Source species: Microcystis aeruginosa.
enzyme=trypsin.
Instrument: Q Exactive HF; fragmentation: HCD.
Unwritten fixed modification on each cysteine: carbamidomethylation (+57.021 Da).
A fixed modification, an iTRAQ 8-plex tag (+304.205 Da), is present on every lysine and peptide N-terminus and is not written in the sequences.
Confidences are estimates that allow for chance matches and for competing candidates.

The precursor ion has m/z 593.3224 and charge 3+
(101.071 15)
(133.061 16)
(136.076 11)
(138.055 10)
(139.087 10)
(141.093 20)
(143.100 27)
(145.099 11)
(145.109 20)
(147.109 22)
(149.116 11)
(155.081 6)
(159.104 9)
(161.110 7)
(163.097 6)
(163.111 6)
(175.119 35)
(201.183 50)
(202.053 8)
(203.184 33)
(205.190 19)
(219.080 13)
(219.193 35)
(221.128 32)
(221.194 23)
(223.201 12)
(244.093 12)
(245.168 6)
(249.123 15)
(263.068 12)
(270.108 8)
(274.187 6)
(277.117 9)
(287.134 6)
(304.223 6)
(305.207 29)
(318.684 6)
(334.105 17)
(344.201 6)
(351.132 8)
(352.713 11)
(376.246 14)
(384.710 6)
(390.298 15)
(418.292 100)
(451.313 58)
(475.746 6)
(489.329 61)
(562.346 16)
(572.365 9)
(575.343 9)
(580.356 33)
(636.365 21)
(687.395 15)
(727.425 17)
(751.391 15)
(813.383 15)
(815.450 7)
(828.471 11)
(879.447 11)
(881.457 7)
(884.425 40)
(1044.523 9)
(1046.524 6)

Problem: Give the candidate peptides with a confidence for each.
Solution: IAM(ox)DQATFEK (prob. 0.99)

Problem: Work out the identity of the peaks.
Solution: 451.313 (y1+ +K) | 580.356 (y2+ +E) | 727.425 (y3+ +F) | 828.471 (y4+ +T) | 418.292 (b1+ +I) | 489.329 (b2+ +A) | 636.365 (b3+ +M(ox)) | 751.391 (b4+ +D) | 879.447 (b5+ +Q) | 562.346 (y2-H2O+) | 572.365 (b3-CH4SO+) | 687.395 (b4-CH4SO+) | 815.450 (b5-CH4SO+) | 390.298 (a1+) | 334.105 (int AM(ox)D) | 101.071 (imm(Q)) | 305.207 (tag ion)

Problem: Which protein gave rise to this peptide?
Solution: Transaldolase (tal, B0JSK1), residues 279 to 288.

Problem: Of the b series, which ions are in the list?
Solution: b1, b2, b3, b4 and b5.